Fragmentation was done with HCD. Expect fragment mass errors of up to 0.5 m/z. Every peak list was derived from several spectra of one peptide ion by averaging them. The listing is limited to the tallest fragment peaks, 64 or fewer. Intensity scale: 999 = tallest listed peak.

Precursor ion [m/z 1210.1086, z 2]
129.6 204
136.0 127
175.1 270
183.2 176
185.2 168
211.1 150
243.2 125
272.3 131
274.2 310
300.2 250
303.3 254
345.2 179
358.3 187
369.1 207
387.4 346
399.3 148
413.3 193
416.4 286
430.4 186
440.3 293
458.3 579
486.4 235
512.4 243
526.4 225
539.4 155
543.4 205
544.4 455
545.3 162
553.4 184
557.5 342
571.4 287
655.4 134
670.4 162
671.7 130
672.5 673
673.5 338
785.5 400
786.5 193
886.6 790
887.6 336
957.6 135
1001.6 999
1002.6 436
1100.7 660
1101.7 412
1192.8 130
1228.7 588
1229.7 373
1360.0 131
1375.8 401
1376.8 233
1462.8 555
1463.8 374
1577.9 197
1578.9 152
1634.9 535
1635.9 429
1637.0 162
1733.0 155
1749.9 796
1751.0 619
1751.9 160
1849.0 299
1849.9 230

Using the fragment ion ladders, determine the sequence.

A neutral mass of 2418.203 Da follows from the precursor at m/z 1210.1086 with charge 2+.

Beginning at water plus a proton (19.018), read the y ions from the C-terminus:
y1 175.1: +156.1 = R
y2 303.3: +128.2 = K/Q
y3 416.4: +113.1 = L/I
y4 544.4: +128.0 = K/Q
y5 672.5: +128.1 = K/Q
y6 785.5: +113.0 = L/I
y7 886.6: +101.1 = T
y8 1001.6: +115.0 = D
y9 1100.7: +99.1 = V
y10 1228.7: +128.0 = K/Q
y11 1375.8: +147.1 = F
y12 1462.8: +87.0 = S
y13 1577.9: +115.1 = D
y14 1634.9: +57.0 = G
y15 1749.9: +115.0 = D
y16 1849.0: +99.1 = V
What remains between the final y ion and the whole peptide (MH+)? 570.2 = a gap of unknown composition

The b series is read from the N-terminus and starts from a proton (1.007):
b2 185.2: +184.2 = a gap (could be A + L/I, or P + S, in either order)
b3 272.3: +87.1 = S
b? 458.3: +186.0 = a gap (could be W, or A + D, or E + G, or S + V, in either order)
b? 571.4: +113.1 = L/I
b? 670.4: +99.0 = V
b? 957.6: +287.2 = a gap (could be M + R, or T + W, in either order)

Putting the steps together: <gap 184.2>S<gap 186.0>LVDGDSF(K/Q)VDTL(K/Q)(K/Q)L(K/Q)R. This is not a full sequence. Each L may be isoleucine.

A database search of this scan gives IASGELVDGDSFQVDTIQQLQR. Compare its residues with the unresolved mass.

184.2: IA, 184.121 by calculation
186.0: GE, 186.064 by calculation
The whole peptide comes to 2418.203 Da, against 2418.203 measured.

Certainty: 0.99
Peaks accounted for:
y1	175.1
b2	185.2
b3	272.3
y2	303.3
y3-NH3	399.3
y3	416.4
b5-H2O	440.3
b5	458.3
y4-H2O	526.4
a6	543.4
y4	544.4
y4 isotope	545.3
b6-H2O	553.4
b6	571.4
y5-NH3	655.4
b7	670.4
y5	672.5
y5 isotope	673.5
y6	785.5
y6 isotope	786.5
y7	886.6
y7 isotope	887.6
b10	957.6
y8	1001.6
y8 isotope	1002.6
y9	1100.7
y9 isotope	1101.7
y10	1228.7
y10 isotope	1229.7
y11	1375.8
y11 isotope	1376.8
y12	1462.8
y12 isotope	1463.8
y13	1577.9
y13 isotope	1578.9
y14	1634.9
y14 isotope	1635.9
y15-NH3	1733.0
y15	1749.9
y15 isotope	1751.0
y16	1849.0
y16 isotope	1849.9